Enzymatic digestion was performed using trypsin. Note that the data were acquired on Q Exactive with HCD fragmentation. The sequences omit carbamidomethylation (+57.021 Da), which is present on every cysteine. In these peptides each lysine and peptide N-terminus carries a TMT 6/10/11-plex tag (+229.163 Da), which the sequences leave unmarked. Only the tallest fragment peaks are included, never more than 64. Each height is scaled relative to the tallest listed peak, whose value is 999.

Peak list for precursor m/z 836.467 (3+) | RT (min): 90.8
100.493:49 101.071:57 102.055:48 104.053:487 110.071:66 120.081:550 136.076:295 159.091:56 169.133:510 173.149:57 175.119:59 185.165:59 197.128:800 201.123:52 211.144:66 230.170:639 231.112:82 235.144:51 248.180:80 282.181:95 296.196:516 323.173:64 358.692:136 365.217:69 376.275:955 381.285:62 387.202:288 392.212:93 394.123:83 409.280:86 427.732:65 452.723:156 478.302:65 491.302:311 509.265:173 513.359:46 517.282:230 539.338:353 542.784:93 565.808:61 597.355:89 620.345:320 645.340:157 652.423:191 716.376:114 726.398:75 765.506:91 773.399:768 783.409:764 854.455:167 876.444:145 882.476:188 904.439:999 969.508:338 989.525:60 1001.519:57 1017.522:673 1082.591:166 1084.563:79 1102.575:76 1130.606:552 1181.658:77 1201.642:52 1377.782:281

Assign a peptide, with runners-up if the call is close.
TADQAGMIIPVVISVYEDK (99%)

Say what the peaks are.
376.275 is y1; 491.302 is y2; 620.345 is y3; 783.409 is y4; 882.476 is y5; 969.508 is y6; 1082.591 is y7; 1181.658 is y8; 1377.782 is y10; 726.398 is y18+++; 517.282 is b3; 645.340 is b4; 716.376 is b5; 773.399 is b6; 904.439 is b7; 1017.522 is b8; 1130.606 is b9; 876.444 is a7; 989.525 is a8; 169.133 is internal-PV-CO; 197.128 is internal-PV; 201.123 is internal-IS; 211.144 is internal-IP; 296.196 is internal-PVV; 409.280 is internal-IPVV; 101.071 is immonium Q; 102.055 is immonium E; 104.053 is immonium M; 136.076 is immonium Y; 230.170 is cleaved tag